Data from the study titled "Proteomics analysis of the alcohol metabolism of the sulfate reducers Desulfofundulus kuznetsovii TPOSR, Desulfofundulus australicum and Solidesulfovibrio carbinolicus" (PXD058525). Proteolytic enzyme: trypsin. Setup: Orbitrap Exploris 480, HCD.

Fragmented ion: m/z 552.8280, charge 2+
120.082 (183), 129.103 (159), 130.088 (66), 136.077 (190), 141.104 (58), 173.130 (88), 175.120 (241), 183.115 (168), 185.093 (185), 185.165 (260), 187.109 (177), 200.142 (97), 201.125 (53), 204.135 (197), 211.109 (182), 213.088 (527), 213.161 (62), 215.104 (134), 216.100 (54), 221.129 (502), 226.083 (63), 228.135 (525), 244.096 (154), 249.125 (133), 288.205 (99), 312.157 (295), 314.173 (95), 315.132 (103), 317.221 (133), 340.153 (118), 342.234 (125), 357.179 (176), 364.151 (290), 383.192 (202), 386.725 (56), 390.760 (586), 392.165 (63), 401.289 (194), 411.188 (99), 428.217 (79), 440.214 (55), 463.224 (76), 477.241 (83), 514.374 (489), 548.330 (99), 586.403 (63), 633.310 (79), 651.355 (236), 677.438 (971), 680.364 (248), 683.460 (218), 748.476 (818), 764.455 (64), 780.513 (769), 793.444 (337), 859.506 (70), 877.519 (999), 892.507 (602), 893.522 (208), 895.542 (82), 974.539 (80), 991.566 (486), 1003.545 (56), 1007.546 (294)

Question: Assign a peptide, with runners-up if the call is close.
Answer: LNEAYLLLR (almost certain, 99%)

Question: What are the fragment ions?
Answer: 877.519 is y7, 677.438 is y5, 748.476 is y6, 228.135 is b2, 514.374 is y4, 991.566 is y8, 175.120 is y1, 401.289 is y3, 136.077 is Y immonium, 211.109 is b2-NH3, 357.179 is b3, 244.096 is internal NE, 340.153 is b3-NH3, 315.132 is internal NEA, 288.205 is y2, 411.188 is b4-NH3, 200.142 is a2, 477.241 is internal EAYL, 974.539 is y8-NH3, 428.217 is b4, 859.506 is y7-H2O, 226.083 is internal NE-H2O, 216.100 is internal NE-CO
Apparently also in the isolation window: TFDVVSLDPPALVKR [z=3] - 249.125 is b2, 364.151 is b3, 463.224 is b4, 586.403 is y5, 683.460 is y6, 780.513 is y7, 895.542 is y8